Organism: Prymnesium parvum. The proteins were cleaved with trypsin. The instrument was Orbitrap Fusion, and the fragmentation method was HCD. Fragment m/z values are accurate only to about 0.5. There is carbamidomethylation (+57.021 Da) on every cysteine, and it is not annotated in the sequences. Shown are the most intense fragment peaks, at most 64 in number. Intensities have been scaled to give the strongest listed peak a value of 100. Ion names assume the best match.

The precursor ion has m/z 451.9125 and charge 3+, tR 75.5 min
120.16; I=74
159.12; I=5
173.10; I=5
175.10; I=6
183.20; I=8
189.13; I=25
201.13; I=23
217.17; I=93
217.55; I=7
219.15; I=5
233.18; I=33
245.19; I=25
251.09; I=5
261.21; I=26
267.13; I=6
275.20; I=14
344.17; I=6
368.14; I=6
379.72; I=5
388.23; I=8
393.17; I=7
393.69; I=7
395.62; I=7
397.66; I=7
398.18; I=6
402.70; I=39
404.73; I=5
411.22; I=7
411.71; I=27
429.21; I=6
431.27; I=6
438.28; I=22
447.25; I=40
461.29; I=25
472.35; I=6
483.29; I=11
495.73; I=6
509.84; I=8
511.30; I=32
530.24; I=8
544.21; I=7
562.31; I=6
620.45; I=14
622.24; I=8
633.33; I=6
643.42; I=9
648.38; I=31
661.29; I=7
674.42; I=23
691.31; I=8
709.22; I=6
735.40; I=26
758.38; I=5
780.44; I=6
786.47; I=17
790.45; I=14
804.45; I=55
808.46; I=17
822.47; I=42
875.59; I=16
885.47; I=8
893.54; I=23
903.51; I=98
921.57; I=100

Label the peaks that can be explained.
189.13 is y(2); 261.21 is b(2); 511.30 is b(4); 648.38 is b(5); 735.40 is b(6); 368.14 is b(6)(2+); 822.47 is b(7); 411.71 is b(7)(2+); 275.20 is b(7)(3+); 921.57 is b(8); 461.29 is b(8)(2+); 509.84 is b(9)(2+); 804.45 is b(7)-18; 402.70 is b(7)-18(2+); 903.51 is b(8)-18; 233.18 is a(2); 483.29 is a(4); 120.16 is immonium F

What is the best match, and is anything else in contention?
IFLHHSSVPFVA
Confidence: firm, 99%

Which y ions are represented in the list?
y2.

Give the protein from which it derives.
Uncharacterized protein (AB1Y20_011375, A0AB34IPZ0), residues 711 to 722; the same sequence is also encoded elsewhere (other genes: 1).

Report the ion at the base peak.
m/z: 921.57 | Ion: b(8) | Description: the first 8 residues (IFLHHSSV), charge 1+